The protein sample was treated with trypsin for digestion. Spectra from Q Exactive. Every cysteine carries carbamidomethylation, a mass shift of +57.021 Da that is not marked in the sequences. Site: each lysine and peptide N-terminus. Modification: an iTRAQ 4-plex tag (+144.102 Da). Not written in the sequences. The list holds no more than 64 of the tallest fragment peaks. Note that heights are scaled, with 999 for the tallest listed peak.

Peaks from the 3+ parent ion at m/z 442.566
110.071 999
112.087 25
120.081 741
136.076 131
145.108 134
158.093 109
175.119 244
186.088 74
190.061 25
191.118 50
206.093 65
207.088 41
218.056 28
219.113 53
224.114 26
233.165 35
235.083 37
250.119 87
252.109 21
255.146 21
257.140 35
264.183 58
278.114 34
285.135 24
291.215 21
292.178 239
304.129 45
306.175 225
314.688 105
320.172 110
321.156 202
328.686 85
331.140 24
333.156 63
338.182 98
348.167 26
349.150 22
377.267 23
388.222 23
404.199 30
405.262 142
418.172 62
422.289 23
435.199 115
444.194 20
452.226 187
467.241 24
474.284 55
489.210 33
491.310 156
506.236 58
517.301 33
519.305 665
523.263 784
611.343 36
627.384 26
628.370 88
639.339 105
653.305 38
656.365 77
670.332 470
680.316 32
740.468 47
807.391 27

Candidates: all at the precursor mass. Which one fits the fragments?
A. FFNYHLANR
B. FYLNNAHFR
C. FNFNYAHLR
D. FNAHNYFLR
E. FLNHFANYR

FLNHFANYR, option E. The number of matched b and y ions is 2 for A, 2 for B, 2 for C, 2 for D and 12 for E.

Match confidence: firm, 99%
Matched peaks:
H immonium 110.07
y4 523.26
F immonium 120.08
b3 519.31
y5 670.33
y1 175.12
b1 292.18
y2-NH3 321.16
y3 452.23
a3 491.31
b2 405.26
cleaved tag 145.11
Y immonium 136.08
y3-NH3 435.20
b4-NH3++ 320.17
y1-NH3 158.09
b4-NH3 639.34
y2 338.18
a4 628.37
int NY-CO 250.12
b4++ 328.69
b4 656.37
int AN 186.09
int FAN 333.16
a1 264.18
y4-NH3 506.24
int FA 219.11
int FA-CO 191.12
y5-NH3 653.31
int HF-CO 257.14
int NY 278.11
y6++ 404.20
y6 807.39
int NH-CO 224.11
R-NH3 immonium 112.09
int HF 285.14
a2 377.27
int ANY 349.15
int NH 252.11